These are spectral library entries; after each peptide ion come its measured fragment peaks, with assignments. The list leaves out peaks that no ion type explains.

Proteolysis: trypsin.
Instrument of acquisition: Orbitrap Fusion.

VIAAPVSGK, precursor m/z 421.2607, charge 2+
129.102 43 y1-H2O
130.086 8 y1-NH3
147.113 14 y1
185.165 100 a2
187.108 7 y2-NH3
204.134 4 y2
213.160 30 b2
240.134 5 internal-AAP
284.160 7 internal-PVS
284.197 8 b3
291.166 26 y3
339.202 3 internal-AAPV
341.182 3 internal-PVSG
469.276 5 y5-H2O
487.288 61 y5
558.325 16 y6
629.362 95 y7
742.447 8 y8
Estimated confidence: near certain, 99%

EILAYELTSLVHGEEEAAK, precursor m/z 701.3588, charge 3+
157.133 17 internal-LA-CO
185.128 12 internal-LA
201.122 7 y2-NH3
207.112 8 internal-AY-CO
215.138 79 a2
218.149 9 y2
225.123 14 b2-H2O
235.107 13 internal-AY
243.133 43 b2
265.116 8 internal-YE-CO
289.187 7 y3
293.112 15 internal-YE
338.207 46 b3-H2O
356.218 18 b3
364.150 8 internal-AYE
409.244 27 b4-H2O
435.700 9 y8++
477.236 9 internal-LAYE
541.778 9 y10++
585.292 12 y11++
635.817 36 y12++
692.359 49 y13++
733.338 32 y7
747.878 19 y14-H2O++
756.881 46 y14++
838.413 100 y15++
870.395 54 y8
873.930 61 y16++
921.470 7 y17-H2O++
930.471 51 y17++
969.461 35 y9
1082.550 15 y10
1169.575 24 y11
1270.624 17 y12
1383.702 6 y13
Estimated confidence: near certain, 99%

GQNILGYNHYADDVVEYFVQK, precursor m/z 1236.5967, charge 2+
169.059 13 b2-NH3
186.087 15 b2
200.138 16 internal-NI-CO
228.135 25 internal-NI
257.160 36 y2-H2O
258.143 75 y2-NH3
275.170 56 y2
283.102 20 b3-NH3
300.128 53 b3
311.136 25 internal-YF
374.237 50 y3
385.219 37 a4
396.184 15 b4-NH3
413.213 45 b4
521.307 100 y4
684.367 69 y5
813.407 59 y6
830.384 23 b15++
894.914 35 b16++
912.478 31 y7
973.957 37 y16++
976.435 34 b17++
997.484 25 b9
1030.489 24 y17++
1126.572 22 y9
1160.536 24 b10
1227.569 29 parent-H2O++
1228.076 77 parent-NH3++
1231.569 18 b11
1241.586 29 y10
1312.633 43 y11
1475.701 56 y12
1612.765 41 y13
1726.799 24 y14
1788.807 47 b16
1946.885 28 y16
Estimated confidence: near certain, 99%

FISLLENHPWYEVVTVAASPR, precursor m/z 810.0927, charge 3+
173.128 7 internal-IS-CO
175.119 5 y1
201.123 12 internal-IS
215.138 4 internal-LE-CO
233.165 73 a2
243.134 6 internal-LE
255.145 9 y2-NH3
261.160 27 b2
272.171 5 y2
330.181 10 b3-H2O
348.192 12 b3
359.203 11 y3
430.241 26 y4
443.264 8 b4-H2O
501.279 53 y5
600.347 29 y6
701.395 62 y7
765.374 9 b12++
797.910 6 y14-NH3++
800.462 35 y8
806.413 5 y14++
814.911 6 b13++
899.529 12 y9
906.463 8 b15-NH3++
918.942 4 y16-H2O++
919.454 10 y16-NH3++
927.964 5 y16++
954.500 7 b8
984.504 16 y17++
984.998 22 y17++ iso1
1028.570 9 y10
1041.052 6 y18++
1076.049 13 y19-NH3++
1084.560 51 y19++
1085.061 100 y19++ iso1
1191.631 5 y11
1192.634 6 y11 iso1
1474.763 28 y13
1529.738 8 b12
1530.740 11 b12 iso1
Estimated confidence: near certain, 99%

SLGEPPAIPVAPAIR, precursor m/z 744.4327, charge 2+
169.096 1 internal-PA
173.127 5 a2
187.070 2 internal-GE
201.122 5 b2
258.143 4 b3
266.149 3 internal-PPA
282.180 2 internal-PAI
284.123 2 internal-GEP
359.193 2 a4
362.228 1 y7++
379.233 10 internal-PPAI
387.186 3 b4
456.292 3 y4
502.815 3 y10++
527.330 1 y5
551.342 100 y11++
652.329 2 b7
723.451 41 y7
737.420 1 a8
765.414 8 b8
836.533 4 y8
907.569 2 y9
1004.624 11 y10
1101.677 21 y11
1287.736 1 y13
Estimated confidence: near certain, 99%